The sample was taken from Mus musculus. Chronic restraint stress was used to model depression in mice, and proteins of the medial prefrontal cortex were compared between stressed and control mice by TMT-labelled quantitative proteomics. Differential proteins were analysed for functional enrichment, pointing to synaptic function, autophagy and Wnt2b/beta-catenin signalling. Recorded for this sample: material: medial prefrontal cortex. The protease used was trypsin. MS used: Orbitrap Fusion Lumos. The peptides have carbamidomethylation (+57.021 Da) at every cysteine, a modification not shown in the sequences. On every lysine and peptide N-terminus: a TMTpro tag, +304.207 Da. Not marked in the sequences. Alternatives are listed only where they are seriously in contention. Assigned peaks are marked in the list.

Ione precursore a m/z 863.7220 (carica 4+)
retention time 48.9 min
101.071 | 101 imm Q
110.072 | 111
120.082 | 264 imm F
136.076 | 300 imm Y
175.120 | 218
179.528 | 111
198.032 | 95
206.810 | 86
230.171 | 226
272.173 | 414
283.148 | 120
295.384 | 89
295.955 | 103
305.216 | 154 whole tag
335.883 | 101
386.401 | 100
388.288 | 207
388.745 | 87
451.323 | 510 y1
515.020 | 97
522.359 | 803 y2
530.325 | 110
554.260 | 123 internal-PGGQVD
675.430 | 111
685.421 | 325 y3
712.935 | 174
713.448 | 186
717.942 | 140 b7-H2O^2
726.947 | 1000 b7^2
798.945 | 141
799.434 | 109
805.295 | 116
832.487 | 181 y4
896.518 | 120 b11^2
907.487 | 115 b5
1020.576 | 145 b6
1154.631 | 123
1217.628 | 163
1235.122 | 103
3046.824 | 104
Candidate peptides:
#1 ELQTMLKPGGQVDGDEALEFYAK [90%]
Intensity explained: 54%; Backbone bonds with an ion: 8 of 22; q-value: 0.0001; Source protein: Inositol 1,4,5-trisphosphate-gated calcium channel ITPR1 (Itpr1, P11881); Position in protein: 2168-2190; Organism: Mus musculus